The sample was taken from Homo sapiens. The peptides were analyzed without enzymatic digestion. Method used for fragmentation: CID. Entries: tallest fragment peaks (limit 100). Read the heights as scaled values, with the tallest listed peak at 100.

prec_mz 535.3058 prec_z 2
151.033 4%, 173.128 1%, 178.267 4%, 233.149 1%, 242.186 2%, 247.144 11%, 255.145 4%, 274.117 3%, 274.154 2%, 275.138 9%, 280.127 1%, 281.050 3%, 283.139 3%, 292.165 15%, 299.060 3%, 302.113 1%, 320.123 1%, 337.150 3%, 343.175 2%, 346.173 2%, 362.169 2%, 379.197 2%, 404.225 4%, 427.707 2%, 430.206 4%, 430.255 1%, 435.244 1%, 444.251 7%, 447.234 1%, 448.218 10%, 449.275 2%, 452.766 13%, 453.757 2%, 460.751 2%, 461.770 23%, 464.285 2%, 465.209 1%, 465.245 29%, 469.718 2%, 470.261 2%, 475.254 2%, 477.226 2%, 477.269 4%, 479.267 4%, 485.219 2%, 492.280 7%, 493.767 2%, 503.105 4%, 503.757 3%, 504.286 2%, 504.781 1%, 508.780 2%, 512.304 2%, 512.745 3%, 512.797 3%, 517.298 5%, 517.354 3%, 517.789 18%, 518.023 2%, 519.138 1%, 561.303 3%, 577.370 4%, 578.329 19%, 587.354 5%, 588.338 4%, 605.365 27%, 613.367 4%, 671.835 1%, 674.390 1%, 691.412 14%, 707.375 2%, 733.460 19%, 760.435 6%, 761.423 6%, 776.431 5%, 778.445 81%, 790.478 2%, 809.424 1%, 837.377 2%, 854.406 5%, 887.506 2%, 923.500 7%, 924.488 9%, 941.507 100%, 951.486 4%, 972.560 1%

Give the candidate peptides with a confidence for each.
KYSLIKGNF [0.99]

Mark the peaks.
242.186 int(IK), 274.154 b(2)-H2O+, 275.138 b(2)-NH3+, 280.127 y(2)+, 292.165 b(2)+, 320.123 y(3)-NH3+, 337.150 y(3)+, 362.169 b(3)-NH3+, 379.197 b(3)+, 444.251 b(8)-NH3++, 447.234 y(4)-H2O+, 448.218 y(4)-NH3+, 452.766 b(8)++, 464.285 a(4)+, 465.245 y(4)+, 475.254 b(4)-NH3+, 477.269 int(YSLI), 492.280 b(4)+, 561.303 y(5)-NH3+, 577.370 a(5)+, 578.329 y(5)+, 587.354 b(5)-H2O+, 588.338 b(5)-NH3+, 605.365 b(5)+, 674.390 y(6)-NH3+, 691.412 y(6)+, 733.460 b(6)+, 760.435 y(7)-H2O+, 761.423 y(7)-NH3+, 778.445 y(7)+, 790.478 b(7)+, 923.500 y(8)-H2O+, 924.488 y(8)-NH3+, 941.507 y(8)+

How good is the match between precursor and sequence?
Calculated m/z: 535.3057; error: +0.2 ppm.